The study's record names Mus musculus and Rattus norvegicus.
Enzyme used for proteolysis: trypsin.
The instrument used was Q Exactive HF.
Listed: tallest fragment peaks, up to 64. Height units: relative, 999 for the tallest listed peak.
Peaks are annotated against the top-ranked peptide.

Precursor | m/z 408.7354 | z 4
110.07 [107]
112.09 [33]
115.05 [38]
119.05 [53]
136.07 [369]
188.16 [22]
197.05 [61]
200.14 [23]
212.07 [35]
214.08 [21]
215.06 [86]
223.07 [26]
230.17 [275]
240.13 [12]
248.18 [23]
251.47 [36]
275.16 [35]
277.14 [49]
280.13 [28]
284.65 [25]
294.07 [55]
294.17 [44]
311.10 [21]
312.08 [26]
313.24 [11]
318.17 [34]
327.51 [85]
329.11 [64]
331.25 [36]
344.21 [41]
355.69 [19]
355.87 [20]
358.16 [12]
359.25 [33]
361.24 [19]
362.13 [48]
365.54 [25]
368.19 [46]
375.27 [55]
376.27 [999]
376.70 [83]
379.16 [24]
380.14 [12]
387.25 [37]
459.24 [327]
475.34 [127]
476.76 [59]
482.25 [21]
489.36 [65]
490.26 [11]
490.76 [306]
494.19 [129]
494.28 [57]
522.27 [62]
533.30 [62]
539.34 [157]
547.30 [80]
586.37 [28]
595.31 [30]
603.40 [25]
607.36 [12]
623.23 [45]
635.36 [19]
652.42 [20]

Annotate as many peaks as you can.
376.27: y1 +K[+229.1629], 539.34: y2 +Y, 652.42: y3 +L, 344.21: b2 +[+229.1629]-GG, 459.24: b3 +D, 376.70: b5 2+ +HR, 251.47: b5 3+, 490.76: b7 2+ +VE, 327.51: b7 3+, 547.30: b8 2+ +L, 359.25: y1-NH3, 368.19: b5-NH3 2+, 294.17: int HR, 522.27: int HRVE, 110.07: imm H, 112.09: imm R-NH3, 136.07: imm Y, 230.17: intact tag

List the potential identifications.
[+229.1629]-GGDHRVELYK[+229.1629] (99%)

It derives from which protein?
Lysophosphatidylserine lipase ABHD12 (Abhd12, Q99LR1, Mus musculus), residues 182 to 191 (not unique: other genes encoding it, 2).